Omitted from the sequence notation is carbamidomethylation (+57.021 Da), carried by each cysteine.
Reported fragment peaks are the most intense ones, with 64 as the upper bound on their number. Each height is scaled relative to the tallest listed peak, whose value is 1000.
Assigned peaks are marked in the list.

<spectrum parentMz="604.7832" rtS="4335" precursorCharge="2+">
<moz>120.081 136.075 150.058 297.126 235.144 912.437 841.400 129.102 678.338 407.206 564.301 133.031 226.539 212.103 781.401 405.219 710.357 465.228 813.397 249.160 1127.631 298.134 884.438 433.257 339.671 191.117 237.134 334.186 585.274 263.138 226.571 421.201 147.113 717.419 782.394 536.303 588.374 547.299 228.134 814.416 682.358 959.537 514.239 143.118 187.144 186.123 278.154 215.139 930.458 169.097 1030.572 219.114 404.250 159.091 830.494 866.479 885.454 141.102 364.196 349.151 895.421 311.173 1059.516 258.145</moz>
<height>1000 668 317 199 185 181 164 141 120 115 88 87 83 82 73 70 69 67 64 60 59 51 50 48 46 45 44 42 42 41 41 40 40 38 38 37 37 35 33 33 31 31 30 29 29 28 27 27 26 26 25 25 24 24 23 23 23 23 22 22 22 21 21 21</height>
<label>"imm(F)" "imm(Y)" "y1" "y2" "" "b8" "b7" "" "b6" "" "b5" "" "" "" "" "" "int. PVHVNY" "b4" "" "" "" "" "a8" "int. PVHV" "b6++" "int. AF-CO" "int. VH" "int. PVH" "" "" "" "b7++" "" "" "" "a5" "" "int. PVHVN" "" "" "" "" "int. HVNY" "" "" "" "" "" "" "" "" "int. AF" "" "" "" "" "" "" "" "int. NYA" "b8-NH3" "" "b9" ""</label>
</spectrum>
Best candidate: MPVHVNYAFM [firm]
Modifications: none
Molecular formula: C56H81N13O13S2
Matched intensity: 64%
Bond coverage: 6 of 9
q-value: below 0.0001
Measured neutral mass: 1207.552 Da
Order not shown by the fragments: M1-H4

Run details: The sample was obtained from Fervidobacterium pennivorans DSM 9078. Proteins were digested with trypsin. MS/MS acquired on Orbitrap Exploris 480.